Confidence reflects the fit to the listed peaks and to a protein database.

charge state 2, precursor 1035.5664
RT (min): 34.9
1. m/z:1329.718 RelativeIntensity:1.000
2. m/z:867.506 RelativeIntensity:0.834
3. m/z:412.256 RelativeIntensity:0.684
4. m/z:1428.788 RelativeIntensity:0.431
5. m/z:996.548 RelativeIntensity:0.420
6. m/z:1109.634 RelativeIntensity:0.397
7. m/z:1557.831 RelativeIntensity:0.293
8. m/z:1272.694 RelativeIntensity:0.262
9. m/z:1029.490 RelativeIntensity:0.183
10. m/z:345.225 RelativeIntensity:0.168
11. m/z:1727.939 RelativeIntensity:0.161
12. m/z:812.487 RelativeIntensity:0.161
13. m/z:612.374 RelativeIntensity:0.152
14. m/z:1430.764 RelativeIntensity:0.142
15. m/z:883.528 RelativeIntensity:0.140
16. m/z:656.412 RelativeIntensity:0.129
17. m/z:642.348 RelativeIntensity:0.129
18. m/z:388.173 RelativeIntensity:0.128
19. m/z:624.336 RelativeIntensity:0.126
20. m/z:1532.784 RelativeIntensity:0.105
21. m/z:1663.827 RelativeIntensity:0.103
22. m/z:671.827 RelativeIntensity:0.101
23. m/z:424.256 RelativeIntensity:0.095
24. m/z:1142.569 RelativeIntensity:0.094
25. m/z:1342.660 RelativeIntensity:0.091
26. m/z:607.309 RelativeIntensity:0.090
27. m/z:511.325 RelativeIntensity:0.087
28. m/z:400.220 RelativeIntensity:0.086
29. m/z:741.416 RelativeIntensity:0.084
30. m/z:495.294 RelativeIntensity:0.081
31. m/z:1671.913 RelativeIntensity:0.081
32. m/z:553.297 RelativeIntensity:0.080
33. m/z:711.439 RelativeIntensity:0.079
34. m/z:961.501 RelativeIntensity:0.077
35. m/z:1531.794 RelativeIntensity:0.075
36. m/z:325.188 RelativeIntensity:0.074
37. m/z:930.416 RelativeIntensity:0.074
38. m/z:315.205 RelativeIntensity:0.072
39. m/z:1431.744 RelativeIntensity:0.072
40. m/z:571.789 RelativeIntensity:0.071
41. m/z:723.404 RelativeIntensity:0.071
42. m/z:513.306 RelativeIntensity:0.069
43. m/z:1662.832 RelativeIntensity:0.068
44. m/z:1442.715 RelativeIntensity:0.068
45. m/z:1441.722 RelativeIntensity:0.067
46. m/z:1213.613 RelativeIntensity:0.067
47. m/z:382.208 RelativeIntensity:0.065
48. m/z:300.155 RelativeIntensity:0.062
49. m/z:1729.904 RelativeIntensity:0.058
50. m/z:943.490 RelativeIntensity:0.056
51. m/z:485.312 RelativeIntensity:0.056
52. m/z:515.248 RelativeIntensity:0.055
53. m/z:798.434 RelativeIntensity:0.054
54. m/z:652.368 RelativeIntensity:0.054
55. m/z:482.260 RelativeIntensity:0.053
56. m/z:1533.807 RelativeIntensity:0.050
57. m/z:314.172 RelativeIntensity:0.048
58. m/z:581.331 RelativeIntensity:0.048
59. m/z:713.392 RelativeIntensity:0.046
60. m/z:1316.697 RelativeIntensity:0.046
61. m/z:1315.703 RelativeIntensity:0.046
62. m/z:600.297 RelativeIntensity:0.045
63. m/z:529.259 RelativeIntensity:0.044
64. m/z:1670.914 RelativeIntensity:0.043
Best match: AASIGLEVGYLEPNPTIGLR
P(correct): 99%
Elemental formula: C93H152N24O29; Theoretical neutral mass: 2069.1157 Da; Precursor mass error: +1.2 ppm; Matched intensity: 59%; Bond coverage: 11 of 19; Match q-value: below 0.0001; Order taken from the database: A1-I4, P13-N14, P15-I17, G18-R20
Assigned peaks:
mz,ion
1329.718,y12
867.506,y8
1428.788,y13
996.548,y9
1109.634,y10
1557.831,y14
1272.694,y11
345.225,y3
1727.939,y16
656.412,y6
642.348,b7
624.336,b7-H2O
400.220,b5
741.416,b8
495.294,b6-H2O
1671.913,y15 isotope
961.501,b10
325.188,b4-H2O
723.404,b8-H2O
513.306,b6
382.208,b5-H2O
300.155,internal GLE
943.490,b10-H2O
485.312,a6
798.434,b9
1670.914,y15

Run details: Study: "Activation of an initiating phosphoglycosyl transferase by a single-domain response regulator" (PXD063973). Sample: Myxococcus xanthus DK 1622. Conditions of this sample: strain: DK1622 background; material: cells. Proteolysis was carried out with trypsin. Data were collected with HCD fragmentation on Orbitrap Exploris 480.